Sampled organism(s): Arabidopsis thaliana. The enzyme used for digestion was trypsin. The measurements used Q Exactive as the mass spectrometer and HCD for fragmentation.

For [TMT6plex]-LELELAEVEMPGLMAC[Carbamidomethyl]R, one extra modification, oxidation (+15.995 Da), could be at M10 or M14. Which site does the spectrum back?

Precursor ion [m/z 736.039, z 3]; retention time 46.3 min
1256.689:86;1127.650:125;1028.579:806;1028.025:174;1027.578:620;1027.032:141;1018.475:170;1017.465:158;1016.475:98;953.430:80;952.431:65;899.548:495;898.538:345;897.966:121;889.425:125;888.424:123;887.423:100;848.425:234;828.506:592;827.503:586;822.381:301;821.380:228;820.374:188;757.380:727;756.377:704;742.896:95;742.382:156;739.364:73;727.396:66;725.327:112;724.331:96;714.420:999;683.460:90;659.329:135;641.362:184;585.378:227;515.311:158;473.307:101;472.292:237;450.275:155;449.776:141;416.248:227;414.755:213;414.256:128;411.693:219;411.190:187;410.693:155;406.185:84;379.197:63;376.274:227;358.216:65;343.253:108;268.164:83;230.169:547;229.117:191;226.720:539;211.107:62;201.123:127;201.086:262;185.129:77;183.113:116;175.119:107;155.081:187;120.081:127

Answer: M14 ([TMT6plex]-LELELAEVEMPGLM[Oxidation]AC[Carbamidomethyl]R). Checked against y7(2+) at 410.693 and y7 at 820.374: M14 fits, no fit for M10.

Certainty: 0.98
Explained peaks: 175.12 -> y1; 406.19 -> y3; 820.37 -> y7; 410.69 -> y7(2+); 343.25 -> b1; 472.29 -> b2; 585.38 -> b3; 714.42 -> b4; 827.50 -> b5; 898.54 -> b6; 1027.58 -> b7; 659.33 -> y6-CH4SO; 756.38 -> y7-CH4SO; 887.42 -> y8-CH4SO; 268.16 -> internal PGL; 230.17 -> whole tag; 828.51 -> b5 13C